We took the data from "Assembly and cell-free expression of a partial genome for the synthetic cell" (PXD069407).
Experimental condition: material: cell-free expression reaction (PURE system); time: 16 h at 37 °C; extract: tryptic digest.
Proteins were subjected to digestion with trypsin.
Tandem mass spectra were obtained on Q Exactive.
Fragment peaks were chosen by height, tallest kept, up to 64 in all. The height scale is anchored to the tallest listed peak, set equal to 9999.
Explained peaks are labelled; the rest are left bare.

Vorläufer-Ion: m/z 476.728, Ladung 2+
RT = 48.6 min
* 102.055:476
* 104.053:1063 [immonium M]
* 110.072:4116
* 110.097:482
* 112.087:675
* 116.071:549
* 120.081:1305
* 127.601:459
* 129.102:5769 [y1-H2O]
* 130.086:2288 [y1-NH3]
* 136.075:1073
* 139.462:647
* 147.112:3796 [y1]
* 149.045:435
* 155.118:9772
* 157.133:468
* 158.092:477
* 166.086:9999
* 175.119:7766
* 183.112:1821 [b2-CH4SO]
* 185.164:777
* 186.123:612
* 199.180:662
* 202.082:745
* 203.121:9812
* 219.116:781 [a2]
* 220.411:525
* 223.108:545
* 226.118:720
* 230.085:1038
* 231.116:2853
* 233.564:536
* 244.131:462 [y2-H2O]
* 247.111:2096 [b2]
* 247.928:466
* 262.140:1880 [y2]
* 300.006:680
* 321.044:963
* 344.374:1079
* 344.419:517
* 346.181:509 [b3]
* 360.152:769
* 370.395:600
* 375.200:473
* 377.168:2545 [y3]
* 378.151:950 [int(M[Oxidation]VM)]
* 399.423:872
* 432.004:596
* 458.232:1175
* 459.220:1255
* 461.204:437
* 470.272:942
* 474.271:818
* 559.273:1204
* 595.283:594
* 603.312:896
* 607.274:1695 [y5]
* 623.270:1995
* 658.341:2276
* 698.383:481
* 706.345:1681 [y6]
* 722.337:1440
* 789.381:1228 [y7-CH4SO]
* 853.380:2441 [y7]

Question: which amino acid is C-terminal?
That is lysine (K).

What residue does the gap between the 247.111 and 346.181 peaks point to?
That is a gap of 99.070, so it matches valine (V) (residue mass 99.068).

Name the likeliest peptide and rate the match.
VM[Oxidation]VMVDDK, 95%; or VMVM[Oxidation]VDDK, 5%